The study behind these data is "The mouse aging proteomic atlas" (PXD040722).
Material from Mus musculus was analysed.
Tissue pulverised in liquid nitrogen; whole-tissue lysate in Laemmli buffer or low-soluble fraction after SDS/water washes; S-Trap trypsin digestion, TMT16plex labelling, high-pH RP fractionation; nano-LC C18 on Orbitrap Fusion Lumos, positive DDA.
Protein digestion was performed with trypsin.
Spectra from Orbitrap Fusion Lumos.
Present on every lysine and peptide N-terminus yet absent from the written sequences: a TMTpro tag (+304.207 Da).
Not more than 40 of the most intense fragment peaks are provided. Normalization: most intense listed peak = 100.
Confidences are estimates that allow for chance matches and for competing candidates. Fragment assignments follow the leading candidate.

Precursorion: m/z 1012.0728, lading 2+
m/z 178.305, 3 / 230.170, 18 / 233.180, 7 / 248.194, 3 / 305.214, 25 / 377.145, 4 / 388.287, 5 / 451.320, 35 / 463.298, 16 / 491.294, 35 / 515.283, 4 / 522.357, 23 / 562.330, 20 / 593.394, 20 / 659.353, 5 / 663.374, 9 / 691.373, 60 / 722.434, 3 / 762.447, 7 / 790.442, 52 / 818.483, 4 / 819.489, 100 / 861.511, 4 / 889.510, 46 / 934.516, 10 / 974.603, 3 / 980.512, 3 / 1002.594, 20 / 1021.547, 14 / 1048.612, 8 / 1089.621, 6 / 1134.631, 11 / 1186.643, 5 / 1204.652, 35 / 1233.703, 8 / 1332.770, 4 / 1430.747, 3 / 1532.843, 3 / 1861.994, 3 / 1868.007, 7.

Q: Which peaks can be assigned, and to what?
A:
- y1 +K, 451.320
- y2 +A, 522.357
- y3 +A, 593.394
- y4 +E, 722.434
- y5 +P, 819.489
- y6 +D, 934.516
- y7 +S, 1021.547
- y8 +L, 1134.631
- y9 +V, 1233.703
- y10 +V, 1332.770
- y12 +AE, 1532.843
- b1 +W, 491.294
- b2 +A, 562.330
- b3 +E, 691.373
- b4 +V, 790.442
- b5 +V, 889.510
- b6 +L, 1002.594
- b7 +S, 1089.621
- b8 +D, 1204.652
- b10 +PE, 1430.747
- b8-H2O, 1186.643
- a1, 463.298
- a3, 663.374
- a4, 762.447
- a5, 861.511
- a6, 974.603
- whole tag, 305.214

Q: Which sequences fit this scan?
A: WAEVVLSDPEAAK
Confidence: confident, 99%
Not ruled out: n/a

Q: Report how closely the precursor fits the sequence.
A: Theory gives m/z 1012.0714; the error is then +1.4 ppm.

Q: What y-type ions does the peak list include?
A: y1, y2, y3, y4, y5, y6, y7, y8, y9, y10 and y12.